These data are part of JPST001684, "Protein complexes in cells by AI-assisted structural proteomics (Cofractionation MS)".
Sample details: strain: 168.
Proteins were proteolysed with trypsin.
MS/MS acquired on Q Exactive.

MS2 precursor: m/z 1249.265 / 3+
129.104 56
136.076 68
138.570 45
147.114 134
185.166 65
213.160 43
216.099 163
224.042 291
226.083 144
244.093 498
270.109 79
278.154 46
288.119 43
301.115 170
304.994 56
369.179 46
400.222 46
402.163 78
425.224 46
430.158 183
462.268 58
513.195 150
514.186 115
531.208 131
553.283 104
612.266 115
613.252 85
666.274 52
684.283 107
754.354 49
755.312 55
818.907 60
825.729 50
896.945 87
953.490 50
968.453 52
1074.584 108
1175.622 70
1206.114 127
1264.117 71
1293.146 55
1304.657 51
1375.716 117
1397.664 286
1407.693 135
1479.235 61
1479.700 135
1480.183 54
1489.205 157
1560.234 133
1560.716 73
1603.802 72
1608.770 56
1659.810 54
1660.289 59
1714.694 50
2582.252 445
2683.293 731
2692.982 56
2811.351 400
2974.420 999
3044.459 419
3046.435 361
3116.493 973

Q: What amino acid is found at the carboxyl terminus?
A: Residue: lysine (K).

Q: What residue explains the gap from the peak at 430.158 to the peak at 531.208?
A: The interval measures 101.050 and matches threonine (T), residue mass 101.048.

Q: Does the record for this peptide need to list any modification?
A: The answer is no.

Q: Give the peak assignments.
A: y1 (147.114), y2 (278.154), y3 (425.224), y4 (553.283), y8 (968.453), y14^2+ (818.907), y16^2+ (896.945), y17^2+ (953.490), y21^2+ (1206.114), y23 (2582.252), y24 (2683.293), y25 (2811.351), y26 (2974.420), y28 (3116.493), b2 (244.093), b3 (301.115), b4 (430.158), b5 (531.208), y1-H2O (129.104), y25-NH3^2+ (1397.664), y26-NH3^2+ (1479.235), b2-H2O (226.083), b5-H2O (513.195), b5-NH3 (514.186), b6-H2O (612.266), b6-NH3 (613.252), b7-NH3 (684.283), b8-NH3 (755.312), b29-H2O (3046.435), a2 (216.099), a4 (402.163), int. GET-H2O (270.109), int. GET (288.119), int. ALSQ (400.222), Y immonium (136.076)

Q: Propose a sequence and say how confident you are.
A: NEGETVAAYQTGNFQETLGVNDRVALSQAEQFMK
Confidence: 99%

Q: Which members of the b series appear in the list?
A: b2, b3, b4 and b5.

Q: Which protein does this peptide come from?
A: Bifunctional protein GlmU (glmU, P14192), residues 208 to 241.